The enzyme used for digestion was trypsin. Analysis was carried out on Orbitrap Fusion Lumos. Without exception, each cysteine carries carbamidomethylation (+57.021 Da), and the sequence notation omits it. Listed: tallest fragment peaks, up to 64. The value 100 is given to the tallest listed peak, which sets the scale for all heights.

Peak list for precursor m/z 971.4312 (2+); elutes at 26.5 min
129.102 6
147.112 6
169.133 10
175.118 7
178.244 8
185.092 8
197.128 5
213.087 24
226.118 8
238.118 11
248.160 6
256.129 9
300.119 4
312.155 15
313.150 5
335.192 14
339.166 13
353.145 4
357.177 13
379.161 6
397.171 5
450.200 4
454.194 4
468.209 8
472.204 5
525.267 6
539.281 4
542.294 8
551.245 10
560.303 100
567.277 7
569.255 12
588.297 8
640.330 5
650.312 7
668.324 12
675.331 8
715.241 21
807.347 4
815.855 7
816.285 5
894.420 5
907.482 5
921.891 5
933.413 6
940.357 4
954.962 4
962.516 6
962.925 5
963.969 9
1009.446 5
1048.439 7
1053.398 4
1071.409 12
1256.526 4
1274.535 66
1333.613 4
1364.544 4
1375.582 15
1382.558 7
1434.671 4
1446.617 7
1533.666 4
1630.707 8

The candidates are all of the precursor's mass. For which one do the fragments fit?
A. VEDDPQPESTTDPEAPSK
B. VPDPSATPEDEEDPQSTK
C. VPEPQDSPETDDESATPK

B = VPDPSATPEDEEDPQSTK.

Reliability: 99%
Assigned peaks:
m/z 129.10: y1-H2O
m/z 147.11: y1
m/z 169.13: a2
m/z 185.09: internal PS
m/z 197.13: b2
m/z 213.09: internal PD
m/z 226.12: internal PQ
m/z 238.12: internal PSA-H2O
m/z 248.16: y2
m/z 256.13: internal PSA
m/z 300.12: internal DPS
m/z 312.16: b3
m/z 313.15: internal PQS
m/z 335.19: y3
m/z 357.18: internal PSAT
m/z 397.17: internal PDPS
m/z 468.21: internal PDPSA
m/z 539.28: a6
m/z 542.29: y5-H2O
m/z 560.30: y5
m/z 567.28: b6
m/z 569.26: internal PDPSAT
m/z 640.33: a7
m/z 650.31: b7-H2O
m/z 668.32: b7
m/z 675.33: y6
m/z 715.24: internal PEDEED
m/z 807.35: y15-NH3++
m/z 815.86: y15++
m/z 894.42: b9
m/z 921.89: y17++
m/z 933.41: y8
m/z 962.93: p-NH3++
m/z 1009.45: b10
m/z 1048.44: y9
m/z 1256.53: y11-H2O
m/z 1274.54: y11
m/z 1364.54: b13-H2O
m/z 1375.58: y12
m/z 1382.56: b13
m/z 1446.62: y13
m/z 1533.67: y14
m/z 1630.71: y15